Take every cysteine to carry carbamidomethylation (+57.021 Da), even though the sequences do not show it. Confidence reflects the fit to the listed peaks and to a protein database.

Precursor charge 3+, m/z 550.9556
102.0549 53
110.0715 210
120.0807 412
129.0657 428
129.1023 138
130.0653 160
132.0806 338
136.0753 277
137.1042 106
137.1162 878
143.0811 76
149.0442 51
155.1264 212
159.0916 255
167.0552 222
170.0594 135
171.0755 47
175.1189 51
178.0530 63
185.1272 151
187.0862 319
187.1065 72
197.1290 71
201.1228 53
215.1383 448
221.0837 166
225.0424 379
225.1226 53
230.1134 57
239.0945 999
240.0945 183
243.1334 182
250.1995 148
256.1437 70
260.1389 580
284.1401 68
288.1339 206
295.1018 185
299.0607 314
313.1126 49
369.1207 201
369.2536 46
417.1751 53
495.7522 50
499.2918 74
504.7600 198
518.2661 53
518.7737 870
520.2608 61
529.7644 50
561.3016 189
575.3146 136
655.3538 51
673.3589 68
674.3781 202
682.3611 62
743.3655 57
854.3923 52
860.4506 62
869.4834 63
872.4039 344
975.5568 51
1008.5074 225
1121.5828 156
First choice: TWEILK[Label:13C(6)15N(2)]EDESGSLK[Label:13C(6)15N(2)] (99%)
Molecular formula: C60[13C]12H115N13[15N]4O26
Calculated mass: 1649.8483 Da
Error: -2.0 ppm
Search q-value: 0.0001
Residues the ladder does not order: T1-W2, D8-E9, S10-L13
Interpreted peaks:
mz,ion
102.0549,E immonium
137.1162,y(1)-H2O
155.1264,y(1)
159.0916,W immonium
250.1995,y(2)-H2O
260.1389,a(2)
288.1339,b(2)
417.1751,b(3)
495.7522,y(9)-H2O^2
499.2918,y(5)
504.7600,y(9)^2
561.3016,y(10)^2
673.3589,y(12)-H2O^2
682.3611,y(12)^2
743.3655,y(7)
854.3923,y(8)-H2O
872.4039,y(8)
1008.5074,y(9)
1121.5828,y(10)

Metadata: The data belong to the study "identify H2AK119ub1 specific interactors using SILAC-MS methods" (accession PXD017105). The sample was obtained from Homo sapiens. Conditions of this sample: strain: HEK293T; material: nuclear extract pull-down; extract: mononucleosome pull-down, in-gel digest; bait: H2AK119ub1 mononucleosome and unmodified H2A mononucleosome mixed. Protein cleavage by trypsin. The peptide ions were fragmented by HCD; the mass spectrometer was Q Exactive.